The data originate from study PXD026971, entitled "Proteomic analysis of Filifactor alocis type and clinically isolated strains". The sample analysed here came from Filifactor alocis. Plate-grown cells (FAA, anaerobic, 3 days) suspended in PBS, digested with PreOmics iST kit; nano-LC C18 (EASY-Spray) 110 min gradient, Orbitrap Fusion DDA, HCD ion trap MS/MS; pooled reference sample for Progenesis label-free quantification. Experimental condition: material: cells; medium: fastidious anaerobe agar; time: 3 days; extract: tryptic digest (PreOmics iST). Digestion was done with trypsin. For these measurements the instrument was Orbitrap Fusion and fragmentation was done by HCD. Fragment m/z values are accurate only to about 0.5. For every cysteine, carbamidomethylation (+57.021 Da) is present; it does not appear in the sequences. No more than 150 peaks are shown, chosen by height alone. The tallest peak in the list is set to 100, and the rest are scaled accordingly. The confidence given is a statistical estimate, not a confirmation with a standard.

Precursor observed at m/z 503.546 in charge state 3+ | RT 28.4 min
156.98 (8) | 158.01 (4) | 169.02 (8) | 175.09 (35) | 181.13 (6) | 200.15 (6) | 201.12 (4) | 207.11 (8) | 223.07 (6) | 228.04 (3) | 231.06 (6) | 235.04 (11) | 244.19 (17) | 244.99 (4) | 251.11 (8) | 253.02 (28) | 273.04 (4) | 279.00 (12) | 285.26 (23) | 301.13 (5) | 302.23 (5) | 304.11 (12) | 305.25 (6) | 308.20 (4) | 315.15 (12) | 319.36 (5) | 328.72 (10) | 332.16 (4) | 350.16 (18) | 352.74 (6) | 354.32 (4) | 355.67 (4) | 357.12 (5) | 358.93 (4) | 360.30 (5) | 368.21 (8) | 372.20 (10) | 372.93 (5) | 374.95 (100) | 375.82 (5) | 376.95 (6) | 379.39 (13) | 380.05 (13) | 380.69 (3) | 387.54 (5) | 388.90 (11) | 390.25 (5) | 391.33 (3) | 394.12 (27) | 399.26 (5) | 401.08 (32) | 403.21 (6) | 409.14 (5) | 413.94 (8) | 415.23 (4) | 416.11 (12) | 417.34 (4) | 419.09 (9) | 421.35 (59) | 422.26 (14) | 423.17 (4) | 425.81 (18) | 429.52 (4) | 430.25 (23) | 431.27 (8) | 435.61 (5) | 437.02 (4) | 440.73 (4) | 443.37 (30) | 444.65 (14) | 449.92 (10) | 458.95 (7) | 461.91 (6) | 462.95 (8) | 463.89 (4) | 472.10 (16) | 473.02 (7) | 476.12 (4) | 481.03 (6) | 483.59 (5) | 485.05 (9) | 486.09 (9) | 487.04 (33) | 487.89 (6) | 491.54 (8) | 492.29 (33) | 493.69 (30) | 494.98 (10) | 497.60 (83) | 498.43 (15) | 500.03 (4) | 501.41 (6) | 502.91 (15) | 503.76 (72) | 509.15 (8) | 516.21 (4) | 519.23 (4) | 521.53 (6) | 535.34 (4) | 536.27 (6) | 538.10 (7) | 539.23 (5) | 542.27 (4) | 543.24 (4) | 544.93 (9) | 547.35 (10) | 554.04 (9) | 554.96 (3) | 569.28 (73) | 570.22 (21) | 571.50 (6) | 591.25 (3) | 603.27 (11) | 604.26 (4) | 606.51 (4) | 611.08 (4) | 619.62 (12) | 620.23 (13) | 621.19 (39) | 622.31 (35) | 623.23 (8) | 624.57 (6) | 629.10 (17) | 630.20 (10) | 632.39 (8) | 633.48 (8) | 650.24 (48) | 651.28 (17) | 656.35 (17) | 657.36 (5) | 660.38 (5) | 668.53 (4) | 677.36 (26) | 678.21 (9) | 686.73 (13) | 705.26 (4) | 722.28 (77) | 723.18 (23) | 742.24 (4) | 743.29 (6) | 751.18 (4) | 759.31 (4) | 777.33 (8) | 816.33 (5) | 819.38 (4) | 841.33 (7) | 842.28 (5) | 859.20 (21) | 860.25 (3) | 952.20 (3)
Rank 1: HDYAYHTEAMDR
Confidence: 99%
Alternatives: nothing close
Modified residues: none
Matched intensity: 33%
Backbone bonds with an ion: 10 of 11
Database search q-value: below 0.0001
Observed mass: 1507.616 Da
Fragment annotation:
p-H2O+++: 497.60
y6: 722.28
y3 or y7-H2O++: 421.35
b5: 650.24
y5: 621.19
y1: 175.09
y4: 492.29
b4: 487.04
b2: 253.02
b6++: 394.12
y7++: 430.25
y6 iso1: 723.18
b4++: 244.19
b5 iso1: 651.28
b7++: 444.65
y11++: 686.73
b3: 416.11
b2-H2O: 235.04
y5-H2O: 603.27
y9++: 547.35
b9++: 544.93
b4 iso1: 487.89